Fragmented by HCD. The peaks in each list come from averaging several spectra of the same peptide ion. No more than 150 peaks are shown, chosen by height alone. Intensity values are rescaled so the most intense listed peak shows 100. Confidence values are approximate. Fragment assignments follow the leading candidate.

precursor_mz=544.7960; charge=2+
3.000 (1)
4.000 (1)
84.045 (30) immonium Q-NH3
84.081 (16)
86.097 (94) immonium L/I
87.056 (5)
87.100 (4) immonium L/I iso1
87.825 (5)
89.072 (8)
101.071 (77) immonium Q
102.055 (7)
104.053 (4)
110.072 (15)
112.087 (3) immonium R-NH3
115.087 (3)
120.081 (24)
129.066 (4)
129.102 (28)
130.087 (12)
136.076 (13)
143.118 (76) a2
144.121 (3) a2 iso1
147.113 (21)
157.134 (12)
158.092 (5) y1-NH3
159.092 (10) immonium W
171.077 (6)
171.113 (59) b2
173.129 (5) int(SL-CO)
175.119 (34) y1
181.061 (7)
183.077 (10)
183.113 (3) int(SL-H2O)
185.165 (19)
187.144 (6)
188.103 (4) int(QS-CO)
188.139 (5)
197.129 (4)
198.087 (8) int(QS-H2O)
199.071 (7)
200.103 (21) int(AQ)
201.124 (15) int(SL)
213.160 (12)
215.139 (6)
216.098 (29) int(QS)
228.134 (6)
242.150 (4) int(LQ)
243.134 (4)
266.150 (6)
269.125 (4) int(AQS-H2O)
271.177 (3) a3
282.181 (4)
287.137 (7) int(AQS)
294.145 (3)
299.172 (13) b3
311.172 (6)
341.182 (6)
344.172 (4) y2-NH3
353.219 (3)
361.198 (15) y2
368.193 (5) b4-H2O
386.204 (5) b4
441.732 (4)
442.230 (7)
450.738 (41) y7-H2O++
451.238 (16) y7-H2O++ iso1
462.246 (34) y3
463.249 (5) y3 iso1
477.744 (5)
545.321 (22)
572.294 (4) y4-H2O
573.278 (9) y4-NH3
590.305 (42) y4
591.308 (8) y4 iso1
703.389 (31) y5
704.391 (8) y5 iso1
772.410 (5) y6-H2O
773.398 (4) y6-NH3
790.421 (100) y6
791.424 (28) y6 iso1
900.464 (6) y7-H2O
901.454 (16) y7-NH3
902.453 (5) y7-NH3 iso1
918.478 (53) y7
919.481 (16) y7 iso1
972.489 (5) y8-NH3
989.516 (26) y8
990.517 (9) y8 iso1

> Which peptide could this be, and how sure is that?
VAQSLQTWR (firm, 99%)